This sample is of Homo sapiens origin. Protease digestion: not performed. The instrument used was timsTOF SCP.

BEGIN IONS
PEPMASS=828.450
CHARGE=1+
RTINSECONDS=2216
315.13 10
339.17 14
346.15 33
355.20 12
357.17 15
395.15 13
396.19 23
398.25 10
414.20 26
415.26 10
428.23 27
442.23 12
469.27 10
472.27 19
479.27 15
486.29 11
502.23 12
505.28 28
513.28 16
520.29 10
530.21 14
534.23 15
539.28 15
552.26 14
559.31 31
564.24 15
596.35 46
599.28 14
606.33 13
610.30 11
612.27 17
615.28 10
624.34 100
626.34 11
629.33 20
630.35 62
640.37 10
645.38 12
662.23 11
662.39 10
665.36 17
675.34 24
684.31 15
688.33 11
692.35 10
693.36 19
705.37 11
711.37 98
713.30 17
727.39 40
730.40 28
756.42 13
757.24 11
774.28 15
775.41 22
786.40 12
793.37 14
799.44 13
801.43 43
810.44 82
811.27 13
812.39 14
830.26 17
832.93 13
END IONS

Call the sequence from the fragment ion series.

The uncharged mass of the precursor at m/z 828.450 (1+) is 827.443 Da.

The y ions, taken from the C-terminus, build up from water plus a proton (19.018):
y? 415.26: +396.24 = a stretch that the mass alone does not identify
y? 472.27: +57.01 = G
y? 559.31: +87.04 = S
y? 630.35: +71.04 = A
y? 727.39: +97.04 = P
Between the last y ion and the whole peptide (MH+): 101.06 = T

b series, reading in from the N-terminus, initial value a proton (1.007):
b? 357.17: +356.16 = a stretch that the mass alone does not identify
b? 414.20: +57.03 = G
b? 624.34: +210.14 = a gap that may be L/I + P (this step gives no order)
b? 711.37: +87.03 = S
MH+ minus water minus the last b ion: 99.07 = V

Partial sequence: TPASG[210.14]SV.

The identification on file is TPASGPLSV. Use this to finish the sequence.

210.14 = PL (calculated 210.137)
The whole peptide comes to 827.439 Da, against 827.443 measured.

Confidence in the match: 99%
What each peak is:
  415.26 y(4)
  472.27 y(5)
  559.31 y(6)
  630.35 y(7)
  727.39 y(8)
  357.17 b(4)
  414.20 b(5)
  624.34 b(7)
  711.37 b(8)
  339.17 b(4)-H2O
  396.19 b(5)-H2O
  606.33 b(7)-H2O
  693.36 b(8)-H2O
  596.35 a(7)
  810.44 precursor-H2O
  355.20 int. SGPL